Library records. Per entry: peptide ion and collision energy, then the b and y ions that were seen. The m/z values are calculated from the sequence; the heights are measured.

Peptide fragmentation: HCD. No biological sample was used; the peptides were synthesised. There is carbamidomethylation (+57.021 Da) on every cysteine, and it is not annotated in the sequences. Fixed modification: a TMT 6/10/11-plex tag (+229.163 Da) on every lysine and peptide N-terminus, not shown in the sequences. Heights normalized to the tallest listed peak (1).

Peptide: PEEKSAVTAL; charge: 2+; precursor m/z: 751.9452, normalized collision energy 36
* m/z=132.10; rel_int=0.03; ion=y1
* m/z=203.14; rel_int=0.04; ion=y2
* m/z=304.19; rel_int=0.02; ion=y3
* m/z=456.27; rel_int=0.19; ion=b2
* m/z=515.30; rel_int=0.29; ion=b5++
* m/z=550.82; rel_int=1.00; ion=b6++
* m/z=585.31; rel_int=0.17; ion=b3
* m/z=600.36; rel_int=0.95; ion=b7++
* m/z=650.88; rel_int=0.76; ion=b8++
* m/z=686.40; rel_int=0.39; ion=b9++
* m/z=918.58; rel_int=0.07; ion=y7
* m/z=1029.60; rel_int=0.04; ion=b5
* m/z=1047.62; rel_int=0.05; ion=y8
* m/z=1100.64; rel_int=0.07; ion=b6
* m/z=1176.67; rel_int=0.02; ion=y9
* m/z=1199.70; rel_int=0.04; ion=b7

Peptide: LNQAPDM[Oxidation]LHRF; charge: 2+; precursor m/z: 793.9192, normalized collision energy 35
* m/z=322.19; rel_int=0.14; ion=y2
* m/z=343.25; rel_int=0.53; ion=b1
* m/z=457.30; rel_int=0.34; ion=b2
* m/z=459.25; rel_int=0.13; ion=y3
* m/z=572.33; rel_int=0.13; ion=y4
* m/z=585.36; rel_int=0.45; ion=b3
* m/z=656.39; rel_int=0.74; ion=b4
* m/z=711.38; rel_int=0.09; ion=b10++
* m/z=719.37; rel_int=0.21; ion=y5
* m/z=868.47; rel_int=1.00; ion=b6
* m/z=931.45; rel_int=0.08; ion=y7
* m/z=1015.51; rel_int=0.04; ion=b7
* m/z=1244.58; rel_int=0.05; ion=y10

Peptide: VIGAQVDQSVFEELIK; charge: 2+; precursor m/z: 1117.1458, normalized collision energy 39
* m/z=329.24; rel_int=1.00; ion=b1
* m/z=376.28; rel_int=0.86; ion=y1
* m/z=442.32; rel_int=0.46; ion=b2
* m/z=489.36; rel_int=0.36; ion=y2
* m/z=499.34; rel_int=0.39; ion=b3
* m/z=570.38; rel_int=0.42; ion=b4
* m/z=602.44; rel_int=0.32; ion=y3
* m/z=698.44; rel_int=0.61; ion=b5
* m/z=731.49; rel_int=0.24; ion=y4
* m/z=797.51; rel_int=0.23; ion=b6
* m/z=860.53; rel_int=0.13; ion=y5
* m/z=912.54; rel_int=0.47; ion=b7
* m/z=1007.60; rel_int=0.27; ion=y6
* m/z=1040.59; rel_int=0.15; ion=b8
* m/z=1127.63; rel_int=0.13; ion=b9
* m/z=1193.70; rel_int=0.10; ion=y8
* m/z=1226.69; rel_int=0.12; ion=b10
* m/z=1321.76; rel_int=0.10; ion=y9
* m/z=1436.78; rel_int=0.10; ion=y10

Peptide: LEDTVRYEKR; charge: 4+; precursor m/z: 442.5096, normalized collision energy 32
* m/z=175.12; rel_int=0.19; ion=y1
* m/z=266.69; rel_int=0.39; ion=y2++
* m/z=331.21; rel_int=0.02; ion=y3++
* m/z=343.25; rel_int=0.11; ion=b1
* m/z=360.56; rel_int=0.03; ion=y6+++
* m/z=394.24; rel_int=1.00; ion=y7+++
* m/z=412.75; rel_int=0.11; ion=y4++
* m/z=432.58; rel_int=0.10; ion=y8+++
* m/z=472.30; rel_int=0.16; ion=b2
* m/z=475.59; rel_int=0.03; ion=y9+++
* m/z=531.64; rel_int=0.15; ion=b9+++
* m/z=553.81; rel_int=0.02; ion=b7++
* m/z=587.32; rel_int=0.56; ion=b3
* m/z=590.85; rel_int=0.01; ion=y7++
* m/z=618.33; rel_int=0.17; ion=b8++
* m/z=688.37; rel_int=0.09; ion=b4
* m/z=712.89; rel_int=0.05; ion=y9++
* m/z=787.44; rel_int=0.01; ion=b5

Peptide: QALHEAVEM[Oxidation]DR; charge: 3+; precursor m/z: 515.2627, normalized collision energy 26
* m/z=175.12; rel_int=0.13; ion=y1
* m/z=290.15; rel_int=0.02; ion=y2
* m/z=333.15; rel_int=0.02; ion=y5++
* m/z=340.21; rel_int=0.87; ion=b4++
* m/z=358.23; rel_int=0.02; ion=b1
* m/z=404.73; rel_int=1.00; ion=b5++
* m/z=429.27; rel_int=0.16; ion=b2
* m/z=433.19; rel_int=0.01; ion=y7++
* m/z=437.18; rel_int=0.07; ion=y3
* m/z=440.25; rel_int=0.68; ion=b6++
* m/z=489.78; rel_int=0.18; ion=b7++
* m/z=501.72; rel_int=0.24; ion=y8++
* m/z=542.35; rel_int=0.70; ion=b3
* m/z=554.30; rel_int=0.10; ion=b8++
* m/z=558.26; rel_int=0.01; ion=y9++
* m/z=566.22; rel_int=0.24; ion=y4
* m/z=627.82; rel_int=0.03; ion=b9++
* m/z=665.29; rel_int=0.29; ion=y5
* m/z=679.41; rel_int=0.10; ion=b4
* m/z=685.33; rel_int=0.10; ion=b10++
* m/z=736.33; rel_int=0.53; ion=y6
* m/z=808.45; rel_int=0.01; ion=b5
* m/z=865.37; rel_int=0.39; ion=y7
* m/z=1002.43; rel_int=0.03; ion=y8

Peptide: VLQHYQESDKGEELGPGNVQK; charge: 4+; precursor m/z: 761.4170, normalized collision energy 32
* m/z=252.67; rel_int=0.03; ion=y2++
* m/z=302.21; rel_int=0.04; ion=y3++
* m/z=329.24; rel_int=0.05; ion=b1
* m/z=354.22; rel_int=0.35; ion=b4++
* m/z=359.23; rel_int=0.01; ion=y4++
* m/z=376.28; rel_int=0.48; ion=y1
* m/z=435.76; rel_int=0.23; ion=b5++
* m/z=436.26; rel_int=0.50; ion=y6++
* m/z=442.32; rel_int=0.09; ion=b2
* m/z=464.77; rel_int=0.15; ion=y7++
* m/z=499.78; rel_int=0.24; ion=b6++
* m/z=504.33; rel_int=1.00; ion=y2
* m/z=562.98; rel_int=0.07; ion=b10+++
* m/z=564.31; rel_int=0.21; ion=b7++
* m/z=570.38; rel_int=0.39; ion=b3
* m/z=581.99; rel_int=0.04; ion=b11+++
* m/z=603.40; rel_int=0.28; ion=y3
* m/z=607.82; rel_int=0.04; ion=b8++
* m/z=625.00; rel_int=0.16; ion=b12+++
* m/z=665.34; rel_int=0.07; ion=b9++
* m/z=668.01; rel_int=0.43; ion=b13+++
* m/z=705.71; rel_int=0.28; ion=b14+++
* m/z=707.44; rel_int=0.32; ion=b4
* m/z=717.45; rel_int=0.18; ion=y4
* m/z=724.72; rel_int=0.47; ion=b15+++
* m/z=725.05; rel_int=0.44; ion=y16+++
* m/z=774.47; rel_int=0.20; ion=y5
* m/z=776.07; rel_int=0.16; ion=b17+++
* m/z=779.41; rel_int=0.02; ion=y17+++
* m/z=814.09; rel_int=0.32; ion=b18+++
* m/z=843.96; rel_int=0.07; ion=b10++
* m/z=847.11; rel_int=0.17; ion=b19+++
* m/z=857.50; rel_int=0.12; ion=y12++
* m/z=870.50; rel_int=0.07; ion=b5
* m/z=871.52; rel_int=0.27; ion=y6
* m/z=915.01; rel_int=0.05; ion=y13++
* m/z=928.54; rel_int=0.21; ion=y7
* m/z=937.00; rel_int=0.13; ion=b12++
* m/z=958.53; rel_int=0.15; ion=y14++
* m/z=1001.52; rel_int=0.37; ion=b13++
* m/z=1023.05; rel_int=0.12; ion=y15++
* m/z=1041.63; rel_int=0.04; ion=y8
* m/z=1058.06; rel_int=0.31; ion=b14++
* m/z=1086.57; rel_int=0.53; ion=b15++
* m/z=1087.08; rel_int=0.71; ion=y16++
* m/z=1127.60; rel_int=0.03; ion=b7
* m/z=1163.61; rel_int=0.08; ion=b17++
* m/z=1168.61; rel_int=0.06; ion=y17++
* m/z=1220.63; rel_int=0.10; ion=b18++
* m/z=1329.66; rel_int=0.04; ion=b9

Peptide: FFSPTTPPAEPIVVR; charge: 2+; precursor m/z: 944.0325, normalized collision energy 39
* m/z=175.12; rel_int=0.37; ion=y1
* m/z=274.19; rel_int=0.07; ion=y2
* m/z=373.26; rel_int=0.06; ion=y3
* m/z=377.24; rel_int=1.00; ion=b1
* m/z=440.77; rel_int=0.02; ion=y8++
* m/z=486.34; rel_int=0.01; ion=y4
* m/z=489.29; rel_int=0.08; ion=y9++
* m/z=524.31; rel_int=0.64; ion=b2
* m/z=583.39; rel_int=0.72; ion=y5
* m/z=611.34; rel_int=0.65; ion=b3
* m/z=712.44; rel_int=0.03; ion=y6
* m/z=783.47; rel_int=0.02; ion=y7
* m/z=809.44; rel_int=0.15; ion=b5
* m/z=880.53; rel_int=0.09; ion=y8
* m/z=910.49; rel_int=0.30; ion=b6
* m/z=977.58; rel_int=0.48; ion=y9
* m/z=1078.63; rel_int=0.06; ion=y10
* m/z=1175.63; rel_int=0.02; ion=b9
* m/z=1179.67; rel_int=0.05; ion=y11
* m/z=1276.73; rel_int=0.38; ion=y12
* m/z=1304.67; rel_int=0.07; ion=b10
* m/z=1363.76; rel_int=0.15; ion=y13
* m/z=1510.83; rel_int=0.10; ion=y14

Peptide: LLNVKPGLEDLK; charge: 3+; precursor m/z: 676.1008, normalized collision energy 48
* m/z=343.25; rel_int=1.00; ion=b1
* m/z=376.28; rel_int=0.50; ion=y1
* m/z=456.34; rel_int=0.44; ion=b2
* m/z=489.36; rel_int=0.65; ion=y2
* m/z=513.86; rel_int=0.13; ion=b5++
* m/z=570.38; rel_int=0.75; ion=b3
* m/z=590.89; rel_int=0.03; ion=b7++
* m/z=604.39; rel_int=0.13; ion=y3
* m/z=669.45; rel_int=0.21; ion=b4
* m/z=679.43; rel_int=0.02; ion=y8++
* m/z=711.96; rel_int=0.01; ion=b9++
* m/z=733.43; rel_int=0.07; ion=y4
* m/z=769.47; rel_int=0.04; ion=b10++
* m/z=846.51; rel_int=0.05; ion=y5
* m/z=903.53; rel_int=0.08; ion=y6
* m/z=1000.59; rel_int=0.30; ion=y7
* m/z=1026.71; rel_int=0.01; ion=b5

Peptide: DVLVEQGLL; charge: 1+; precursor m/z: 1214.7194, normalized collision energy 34
* m/z=345.20; rel_int=0.47; ion=b1
* m/z=444.27; rel_int=0.58; ion=b2
* m/z=557.35; rel_int=1.00; ion=b3
* m/z=656.42; rel_int=0.60; ion=b4
* m/z=785.46; rel_int=0.50; ion=b5
* m/z=913.52; rel_int=0.24; ion=b6
* m/z=970.54; rel_int=0.26; ion=b7
* m/z=1083.62; rel_int=0.12; ion=b8

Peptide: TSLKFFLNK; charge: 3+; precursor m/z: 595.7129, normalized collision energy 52
* m/z=331.22; rel_int=0.58; ion=b1
* m/z=376.28; rel_int=0.48; ion=y1
* m/z=418.25; rel_int=1.00; ion=b2
* m/z=444.80; rel_int=0.21; ion=b4++
* m/z=490.32; rel_int=0.39; ion=y2
* m/z=518.33; rel_int=0.12; ion=b5++
* m/z=531.33; rel_int=0.42; ion=b3
* m/z=591.87; rel_int=0.03; ion=b6++
* m/z=603.40; rel_int=0.23; ion=y3
* m/z=750.47; rel_int=0.13; ion=y4
* m/z=888.59; rel_int=0.05; ion=b4
* m/z=897.54; rel_int=0.08; ion=y5

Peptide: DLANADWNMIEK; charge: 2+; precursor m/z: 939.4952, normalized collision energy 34
* m/z=345.20; rel_int=0.59; ion=b1
* m/z=376.28; rel_int=0.91; ion=y1
* m/z=458.28; rel_int=0.45; ion=b2
* m/z=505.32; rel_int=0.52; ion=y2
* m/z=529.32; rel_int=0.37; ion=b3
* m/z=618.40; rel_int=0.36; ion=y3
* m/z=643.36; rel_int=0.32; ion=b4
* m/z=714.40; rel_int=0.14; ion=b5
* m/z=749.44; rel_int=0.21; ion=y4
* m/z=829.43; rel_int=1.00; ion=b6
* m/z=863.49; rel_int=0.26; ion=y5
* m/z=1015.50; rel_int=0.15; ion=b7
* m/z=1049.57; rel_int=0.52; ion=y6
* m/z=1129.55; rel_int=0.25; ion=b8
* m/z=1164.59; rel_int=0.16; ion=y7
* m/z=1235.63; rel_int=0.14; ion=y8
* m/z=1260.59; rel_int=0.19; ion=b9
* m/z=1349.67; rel_int=0.23; ion=y9
* m/z=1373.67; rel_int=0.18; ion=b10
* m/z=1420.71; rel_int=0.16; ion=y10

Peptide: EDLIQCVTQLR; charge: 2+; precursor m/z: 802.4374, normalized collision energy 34
* m/z=175.12; rel_int=0.44; ion=y1
* m/z=288.20; rel_int=0.07; ion=y2
* m/z=359.21; rel_int=0.29; ion=b1
* m/z=416.26; rel_int=0.07; ion=y3
* m/z=474.24; rel_int=1.00; ion=b2
* m/z=517.31; rel_int=0.10; ion=y4
* m/z=587.32; rel_int=0.40; ion=b3
* m/z=616.38; rel_int=0.06; ion=y5
* m/z=700.41; rel_int=0.44; ion=b4
* m/z=776.41; rel_int=0.16; ion=y6
* m/z=828.47; rel_int=0.30; ion=b5
* m/z=904.47; rel_int=0.27; ion=y7
* m/z=988.50; rel_int=0.17; ion=b6
* m/z=1017.55; rel_int=0.16; ion=y8
* m/z=1087.57; rel_int=0.11; ion=b7
* m/z=1130.64; rel_int=0.38; ion=y9
* m/z=1188.61; rel_int=0.07; ion=b8
* m/z=1245.66; rel_int=0.14; ion=y10
* m/z=1316.67; rel_int=0.04; ion=b9
* m/z=1429.76; rel_int=0.05; ion=b10

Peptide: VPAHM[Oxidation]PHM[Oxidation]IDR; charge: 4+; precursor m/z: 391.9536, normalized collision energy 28
* m/z=175.12; rel_int=0.39; ion=y1
* m/z=275.64; rel_int=0.18; ion=y4++
* m/z=290.15; rel_int=0.20; ion=y2
* m/z=317.70; rel_int=0.54; ion=b4++
* m/z=329.24; rel_int=1.00; ion=b1
* m/z=339.18; rel_int=0.26; ion=b7+++
* m/z=344.17; rel_int=0.29; ion=y5++
* m/z=356.83; rel_int=0.16; ion=y8+++
* m/z=388.19; rel_int=0.23; ion=b8+++
* m/z=391.22; rel_int=0.28; ion=b5++
* m/z=392.69; rel_int=0.43; ion=y6++
* m/z=403.23; rel_int=0.42; ion=y3
* m/z=426.29; rel_int=0.05; ion=b2
* m/z=466.21; rel_int=0.15; ion=y7++
* m/z=497.33; rel_int=0.84; ion=b3
* m/z=508.27; rel_int=0.26; ion=b7++
* m/z=534.74; rel_int=0.22; ion=y8++
* m/z=550.27; rel_int=0.25; ion=y4
* m/z=634.39; rel_int=0.10; ion=b4
* m/z=781.42; rel_int=0.05; ion=b5
* m/z=784.38; rel_int=0.13; ion=y6

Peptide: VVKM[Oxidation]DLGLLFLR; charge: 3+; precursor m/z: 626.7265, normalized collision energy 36
* m/z=175.12; rel_int=0.74; ion=y1
* m/z=288.20; rel_int=0.06; ion=y2
* m/z=329.24; rel_int=0.33; ion=b1
* m/z=393.29; rel_int=0.18; ion=b3++
* m/z=428.31; rel_int=0.14; ion=b2
* m/z=435.27; rel_int=0.05; ion=y3
* m/z=524.32; rel_int=0.37; ion=b5++
* m/z=548.36; rel_int=0.07; ion=y4
* m/z=580.86; rel_int=0.06; ion=b6++
* m/z=609.37; rel_int=0.21; ion=b7++
* m/z=661.44; rel_int=0.06; ion=y5
* m/z=665.91; rel_int=0.36; ion=b8++
* m/z=718.46; rel_int=0.21; ion=y6
* m/z=722.45; rel_int=0.37; ion=b9++
* m/z=725.94; rel_int=0.04; ion=y10++
* m/z=775.47; rel_int=0.12; ion=y11++
* m/z=795.99; rel_int=0.15; ion=b10++
* m/z=831.55; rel_int=1.00; ion=y7
* m/z=946.57; rel_int=0.15; ion=y8
* m/z=1330.82; rel_int=0.04; ion=b8